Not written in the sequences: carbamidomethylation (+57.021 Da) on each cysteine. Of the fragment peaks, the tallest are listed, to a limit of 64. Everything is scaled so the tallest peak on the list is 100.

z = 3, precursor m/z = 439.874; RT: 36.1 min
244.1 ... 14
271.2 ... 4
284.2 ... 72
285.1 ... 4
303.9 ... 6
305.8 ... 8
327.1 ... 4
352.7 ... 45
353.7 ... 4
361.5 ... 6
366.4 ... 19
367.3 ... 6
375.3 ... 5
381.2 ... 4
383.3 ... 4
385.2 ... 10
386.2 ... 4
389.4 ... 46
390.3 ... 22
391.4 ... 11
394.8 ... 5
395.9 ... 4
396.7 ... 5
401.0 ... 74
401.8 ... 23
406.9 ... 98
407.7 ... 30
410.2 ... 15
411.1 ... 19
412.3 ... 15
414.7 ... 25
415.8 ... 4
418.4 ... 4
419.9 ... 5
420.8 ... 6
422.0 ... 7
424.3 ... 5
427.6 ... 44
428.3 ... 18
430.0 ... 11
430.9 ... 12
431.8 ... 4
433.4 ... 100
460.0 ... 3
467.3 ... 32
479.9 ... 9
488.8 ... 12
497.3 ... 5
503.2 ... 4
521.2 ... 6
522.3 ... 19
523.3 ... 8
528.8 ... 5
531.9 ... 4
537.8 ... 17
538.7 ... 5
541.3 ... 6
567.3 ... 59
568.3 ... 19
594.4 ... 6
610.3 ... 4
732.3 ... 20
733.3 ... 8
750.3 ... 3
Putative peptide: SPAEPKS[+79.9663]PAEPK
Confidence: 98%
Modified residues: phosphorylation on S7; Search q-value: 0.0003; Precursor neutral mass: 1316.600 Da; Residues the ladder does not order: A3-E4, P5-S7, P8-E10, P11-K12
Peak labels: 406.9: prec-H3PO4³⁺ | 567.3: y10²⁺ | 389.4: b7²⁺ | 467.3: y8²⁺ | 411.1: y11³⁺ | 537.8: b10²⁺ | 244.1: y2 | 488.8: b10-H3PO4²⁺ | 385.2: b4 | 541.3: y5 | 424.3: b9-H3PO4²⁺

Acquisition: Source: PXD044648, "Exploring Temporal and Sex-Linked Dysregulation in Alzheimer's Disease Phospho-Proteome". Taxon: Mus musculus. Global hippocampal phosphoproteome profiling of the 5XFAD familial Alzheimer's disease mouse model versus wild-type mice across three ages (three, six and nine months) with equal numbers of males and females. These runs belong to the nine-month time point. Experimental condition: material: hippocampus; time: 9 months of age; extract: TiO2-enriched phosphopeptides. Protein digestion was performed with trypsin. Instrument: LTQ Orbitrap Elite; fragmentation: CID. Low-resolution MS/MS; allow 0.5 m/z on fragment masses.